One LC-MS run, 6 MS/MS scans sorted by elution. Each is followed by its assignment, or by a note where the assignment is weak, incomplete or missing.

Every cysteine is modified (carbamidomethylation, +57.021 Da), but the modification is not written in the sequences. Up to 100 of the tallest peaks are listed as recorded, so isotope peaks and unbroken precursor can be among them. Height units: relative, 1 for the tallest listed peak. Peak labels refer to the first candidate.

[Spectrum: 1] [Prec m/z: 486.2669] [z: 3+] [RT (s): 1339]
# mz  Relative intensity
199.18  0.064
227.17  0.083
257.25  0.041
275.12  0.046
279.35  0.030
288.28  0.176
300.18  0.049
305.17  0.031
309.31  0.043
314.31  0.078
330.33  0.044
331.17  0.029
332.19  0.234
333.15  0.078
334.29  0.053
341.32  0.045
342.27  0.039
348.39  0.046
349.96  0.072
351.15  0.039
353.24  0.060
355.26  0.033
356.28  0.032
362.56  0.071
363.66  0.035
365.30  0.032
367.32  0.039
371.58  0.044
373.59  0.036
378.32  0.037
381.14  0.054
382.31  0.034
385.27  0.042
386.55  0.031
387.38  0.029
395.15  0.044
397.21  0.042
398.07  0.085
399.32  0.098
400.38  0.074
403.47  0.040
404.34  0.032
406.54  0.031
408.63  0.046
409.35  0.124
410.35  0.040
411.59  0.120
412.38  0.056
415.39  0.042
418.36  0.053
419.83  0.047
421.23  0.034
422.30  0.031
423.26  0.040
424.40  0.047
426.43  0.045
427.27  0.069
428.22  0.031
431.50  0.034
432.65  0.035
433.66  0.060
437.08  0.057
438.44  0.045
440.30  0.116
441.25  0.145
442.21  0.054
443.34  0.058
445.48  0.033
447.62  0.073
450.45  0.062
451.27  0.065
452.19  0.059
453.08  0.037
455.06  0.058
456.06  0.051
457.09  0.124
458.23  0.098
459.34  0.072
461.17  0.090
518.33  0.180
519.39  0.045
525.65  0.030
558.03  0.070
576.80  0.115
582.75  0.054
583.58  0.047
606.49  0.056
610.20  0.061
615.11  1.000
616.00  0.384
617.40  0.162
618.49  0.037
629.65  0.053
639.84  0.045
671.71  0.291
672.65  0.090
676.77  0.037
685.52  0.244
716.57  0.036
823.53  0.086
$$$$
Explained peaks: y4 461.17, y5 +G 518.33, y6 +V 617.40, b3 +QAG 257.25, y5 isotope 519.39, y6 isotope 618.49
Putative IDs:
- QAGENKLVVGSQAR [probable]
Chemical formula: C60H105N21O21 | Calculated monoisotopic mass: 1455.7794 Da | Source protein: Putative 2-aminoethylphosphonate:pyruvateaminotransferase-likeprotein,putative (TCDM_03984, V5DIW5) | Stretches of unproven order: Q1-G3, E4-V8, S11-R14

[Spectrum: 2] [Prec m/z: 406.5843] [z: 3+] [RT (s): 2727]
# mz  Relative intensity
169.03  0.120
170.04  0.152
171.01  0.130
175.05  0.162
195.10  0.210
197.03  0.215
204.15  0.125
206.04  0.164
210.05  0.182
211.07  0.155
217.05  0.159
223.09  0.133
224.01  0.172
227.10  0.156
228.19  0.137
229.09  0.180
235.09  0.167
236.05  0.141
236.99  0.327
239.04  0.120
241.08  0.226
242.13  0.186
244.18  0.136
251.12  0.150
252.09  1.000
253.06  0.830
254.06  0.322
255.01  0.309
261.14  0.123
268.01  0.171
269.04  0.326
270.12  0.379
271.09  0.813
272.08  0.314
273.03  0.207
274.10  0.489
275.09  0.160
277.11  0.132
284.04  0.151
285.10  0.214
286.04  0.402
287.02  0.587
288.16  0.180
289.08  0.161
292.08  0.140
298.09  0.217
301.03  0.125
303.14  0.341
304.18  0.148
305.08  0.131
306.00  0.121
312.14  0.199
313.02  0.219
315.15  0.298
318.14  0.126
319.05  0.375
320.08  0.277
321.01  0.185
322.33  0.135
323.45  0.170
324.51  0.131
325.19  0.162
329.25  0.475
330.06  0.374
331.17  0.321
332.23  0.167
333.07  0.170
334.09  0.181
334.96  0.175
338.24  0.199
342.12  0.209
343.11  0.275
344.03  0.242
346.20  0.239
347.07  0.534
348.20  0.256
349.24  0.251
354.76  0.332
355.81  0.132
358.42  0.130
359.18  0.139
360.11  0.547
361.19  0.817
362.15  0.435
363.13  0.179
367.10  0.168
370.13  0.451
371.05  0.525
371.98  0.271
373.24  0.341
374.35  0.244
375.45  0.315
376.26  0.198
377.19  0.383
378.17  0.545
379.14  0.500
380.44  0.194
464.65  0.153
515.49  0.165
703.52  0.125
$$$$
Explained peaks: y1 +R 175.05, y2 +V 274.10, y5^2 +NLQ 315.15, b6 703.52, a3 361.19
Putative IDs:
- FKLLSNLQVR [likely]

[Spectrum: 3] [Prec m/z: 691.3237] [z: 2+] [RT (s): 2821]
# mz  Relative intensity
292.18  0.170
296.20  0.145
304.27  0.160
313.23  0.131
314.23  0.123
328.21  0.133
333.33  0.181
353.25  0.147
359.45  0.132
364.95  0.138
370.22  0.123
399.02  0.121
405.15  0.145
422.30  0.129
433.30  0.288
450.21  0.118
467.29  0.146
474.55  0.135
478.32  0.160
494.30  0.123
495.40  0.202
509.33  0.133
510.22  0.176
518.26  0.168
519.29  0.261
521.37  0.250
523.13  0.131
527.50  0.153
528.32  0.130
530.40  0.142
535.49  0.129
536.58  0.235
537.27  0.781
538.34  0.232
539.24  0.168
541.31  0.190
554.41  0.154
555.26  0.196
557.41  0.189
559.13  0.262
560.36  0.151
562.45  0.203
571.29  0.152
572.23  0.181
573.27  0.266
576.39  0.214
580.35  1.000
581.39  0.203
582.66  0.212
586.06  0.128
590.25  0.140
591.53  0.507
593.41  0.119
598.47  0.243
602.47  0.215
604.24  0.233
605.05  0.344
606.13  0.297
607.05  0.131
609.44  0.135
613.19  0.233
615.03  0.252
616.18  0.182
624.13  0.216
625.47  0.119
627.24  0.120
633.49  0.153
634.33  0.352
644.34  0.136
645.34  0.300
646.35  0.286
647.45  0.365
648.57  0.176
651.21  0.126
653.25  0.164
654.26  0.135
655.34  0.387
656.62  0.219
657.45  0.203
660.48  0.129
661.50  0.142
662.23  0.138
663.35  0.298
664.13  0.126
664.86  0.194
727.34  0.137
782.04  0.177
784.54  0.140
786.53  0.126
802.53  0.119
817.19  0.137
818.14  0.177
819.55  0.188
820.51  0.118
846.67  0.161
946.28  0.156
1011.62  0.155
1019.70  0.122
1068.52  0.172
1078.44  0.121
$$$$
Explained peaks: y2 +ER 304.27, y3 +E 433.30, y4 +F 580.35, y9 1068.52, y10^2 +L 591.53, b10 1078.44, b3-H2O 296.20, b4-H2O 353.25, y4 isotope 581.39
Putative IDs:
- EALGSCALFEER [probable]
Chemical formula: C58H92N16O21S | Calculated monoisotopic mass: 1380.6344 Da | Stretches of unproven order: E1-A2, G4-L8, E11-R12

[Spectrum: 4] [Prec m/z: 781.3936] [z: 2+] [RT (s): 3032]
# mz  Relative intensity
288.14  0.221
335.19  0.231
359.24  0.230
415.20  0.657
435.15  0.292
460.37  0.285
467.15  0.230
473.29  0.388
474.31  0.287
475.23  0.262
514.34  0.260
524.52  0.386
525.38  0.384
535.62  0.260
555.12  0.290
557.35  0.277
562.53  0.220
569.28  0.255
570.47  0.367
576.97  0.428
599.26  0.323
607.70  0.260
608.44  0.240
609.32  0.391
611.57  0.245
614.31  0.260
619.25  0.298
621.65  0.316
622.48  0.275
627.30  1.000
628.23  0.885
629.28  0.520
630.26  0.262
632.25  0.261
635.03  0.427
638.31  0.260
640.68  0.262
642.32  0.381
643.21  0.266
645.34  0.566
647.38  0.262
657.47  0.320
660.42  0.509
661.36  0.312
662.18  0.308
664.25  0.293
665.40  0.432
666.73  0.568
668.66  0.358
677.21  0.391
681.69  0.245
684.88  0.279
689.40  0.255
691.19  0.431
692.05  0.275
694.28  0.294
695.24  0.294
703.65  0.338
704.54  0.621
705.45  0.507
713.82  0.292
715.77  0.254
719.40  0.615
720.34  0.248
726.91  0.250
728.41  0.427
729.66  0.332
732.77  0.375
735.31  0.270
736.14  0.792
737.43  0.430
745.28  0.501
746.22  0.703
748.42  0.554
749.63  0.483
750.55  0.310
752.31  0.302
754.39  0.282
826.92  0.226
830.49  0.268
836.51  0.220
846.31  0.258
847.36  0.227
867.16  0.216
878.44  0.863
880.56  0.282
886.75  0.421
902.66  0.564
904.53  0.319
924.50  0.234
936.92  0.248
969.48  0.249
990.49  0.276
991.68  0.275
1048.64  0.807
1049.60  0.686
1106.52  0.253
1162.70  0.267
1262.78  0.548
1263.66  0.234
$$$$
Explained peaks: y2 +LR 288.14, y4 +AT 460.37, y6 +CV 719.40, y8 +GQ 904.53, y10 +GS 1048.64, y12 +DV 1262.78, b3 +LWD 415.20, b4 +V 514.34, y7-NH3 830.49, y6 isotope 720.34, y12 isotope 1263.66
Putative IDs:
- LWDVGSGQCVATLR [probable]
Chemical formula: C67H108N20O21S | Calculated monoisotopic mass: 1560.7719 Da | Source protein: Dynein assembly factor with WD repeat domains 1 (TCDM_03263, V5BP59) | Stretches of unproven order: L1-W2, G5-S6, G7-Q8, C9-V10, A11-T12, L13-R14

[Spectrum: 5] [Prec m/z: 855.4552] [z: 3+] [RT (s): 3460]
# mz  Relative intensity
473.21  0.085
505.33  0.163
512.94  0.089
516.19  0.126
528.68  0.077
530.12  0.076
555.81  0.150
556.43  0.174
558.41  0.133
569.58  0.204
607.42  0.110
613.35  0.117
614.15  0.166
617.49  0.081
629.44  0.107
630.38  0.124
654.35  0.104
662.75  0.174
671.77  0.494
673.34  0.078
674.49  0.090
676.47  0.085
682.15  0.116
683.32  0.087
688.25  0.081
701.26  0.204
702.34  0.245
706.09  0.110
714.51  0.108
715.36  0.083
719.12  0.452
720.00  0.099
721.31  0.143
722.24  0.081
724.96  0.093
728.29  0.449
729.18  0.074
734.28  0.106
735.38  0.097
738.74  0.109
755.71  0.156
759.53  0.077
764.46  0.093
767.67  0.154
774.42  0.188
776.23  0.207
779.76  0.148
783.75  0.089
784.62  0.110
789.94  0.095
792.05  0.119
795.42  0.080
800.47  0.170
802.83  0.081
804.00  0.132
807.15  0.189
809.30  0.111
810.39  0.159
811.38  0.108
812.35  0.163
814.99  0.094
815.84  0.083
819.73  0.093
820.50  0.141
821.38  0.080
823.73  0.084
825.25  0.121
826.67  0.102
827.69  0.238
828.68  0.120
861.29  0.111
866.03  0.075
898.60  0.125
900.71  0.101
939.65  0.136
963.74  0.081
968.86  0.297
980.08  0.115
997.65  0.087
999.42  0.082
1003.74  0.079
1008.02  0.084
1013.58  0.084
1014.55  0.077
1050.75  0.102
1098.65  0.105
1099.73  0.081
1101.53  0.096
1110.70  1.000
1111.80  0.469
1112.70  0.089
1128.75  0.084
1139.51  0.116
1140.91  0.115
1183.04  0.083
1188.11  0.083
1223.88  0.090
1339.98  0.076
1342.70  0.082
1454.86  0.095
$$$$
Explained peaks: y5 558.41, y6 +A 629.44, y10 1013.58, y11 +P 1110.70, y16^2 784.62, b4 516.19, b5 +P 613.35, b9 997.65, b10 +T 1098.65, b12^2 +GA 614.15, b13^2 +D 671.77, b14 +L 1454.86, b14^2 728.29, b14-H2O^2 719.12, y9 or b8 898.60, b10 isotope 1099.73, y11 isotope 1111.80
Putative IDs:
- NSWKPALTVTGADLPDPATAGNVIR [confident]
Chemical formula: C113H182N32O36 | Calculated monoisotopic mass: 2563.3395 Da | Source protein: Peptidase M20/M25/M40 (TCDM_06069, V5BHA2) | Stretches of unproven order: N1-K4, A6-V9, G11-A12, D16-T19, G21-R25

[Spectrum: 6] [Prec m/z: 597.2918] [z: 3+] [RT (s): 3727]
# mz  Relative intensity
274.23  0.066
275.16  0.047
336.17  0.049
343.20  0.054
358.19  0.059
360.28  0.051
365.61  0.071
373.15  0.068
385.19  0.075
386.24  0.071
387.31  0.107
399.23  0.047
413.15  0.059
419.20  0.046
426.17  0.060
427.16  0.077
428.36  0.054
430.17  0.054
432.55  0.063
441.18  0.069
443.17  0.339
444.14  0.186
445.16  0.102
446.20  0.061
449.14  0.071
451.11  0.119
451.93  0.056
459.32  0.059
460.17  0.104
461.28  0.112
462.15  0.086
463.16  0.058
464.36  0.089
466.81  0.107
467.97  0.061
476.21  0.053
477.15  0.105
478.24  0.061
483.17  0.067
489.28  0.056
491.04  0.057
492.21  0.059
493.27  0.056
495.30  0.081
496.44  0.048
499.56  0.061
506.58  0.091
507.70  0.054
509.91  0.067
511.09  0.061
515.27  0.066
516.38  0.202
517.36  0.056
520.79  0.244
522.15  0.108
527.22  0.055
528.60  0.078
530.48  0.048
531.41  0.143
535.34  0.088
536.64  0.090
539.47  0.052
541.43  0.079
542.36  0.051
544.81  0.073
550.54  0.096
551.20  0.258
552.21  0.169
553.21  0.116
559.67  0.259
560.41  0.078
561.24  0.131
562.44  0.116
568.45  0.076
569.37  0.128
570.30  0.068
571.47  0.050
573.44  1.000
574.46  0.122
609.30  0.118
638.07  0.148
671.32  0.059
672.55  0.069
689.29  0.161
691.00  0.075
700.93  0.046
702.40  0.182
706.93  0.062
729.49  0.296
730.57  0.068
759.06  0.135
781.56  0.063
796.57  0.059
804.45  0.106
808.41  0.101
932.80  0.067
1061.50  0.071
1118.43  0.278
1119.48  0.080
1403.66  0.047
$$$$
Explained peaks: y2 +VR 274.23, y3 +L 387.31, y4 +E 516.38, y5 +G 573.44, y6 +V 672.55, y7 +G 729.49, b3 +DPF 360.28, b4 +E 489.28, b6 +SI 689.29, b7 +D 804.45, b8^2 +Q 466.81, b9 +E 1061.50, b9^2 531.41, b10 +G 1118.43, b10^2 559.67, b11^2 +V 609.30, b12^2 +G 638.07, b13 +E 1403.66, b13^2 702.40, b14^2 +L 759.06, b15^2 +V 808.41, b6-H2O 671.32, a4 461.28, y4 isotope 517.36, y5 isotope 574.46, y7 isotope 730.57, b10 isotope 1119.48
Putative IDs:
- DPFESIDQEGVGELVR [confident]
Chemical formula: C77H120N20O29 | Calculated monoisotopic mass: 1788.8530 Da | Stretches of unproven order: D1-F3, S5-I6

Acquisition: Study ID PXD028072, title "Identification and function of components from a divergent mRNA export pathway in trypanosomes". Organism of origin: Trypanosoma cruzi Dm28c. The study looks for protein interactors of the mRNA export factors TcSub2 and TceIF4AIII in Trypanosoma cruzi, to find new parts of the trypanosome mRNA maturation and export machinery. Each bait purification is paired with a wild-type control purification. Conditions of this sample: strain: Dm28c; genotype: wild type. Proteins were cut into peptides with trypsin. Acquisition was done on LTQ Orbitrap XL ETD. MS2 resolution: low (0.5 m/z tolerance).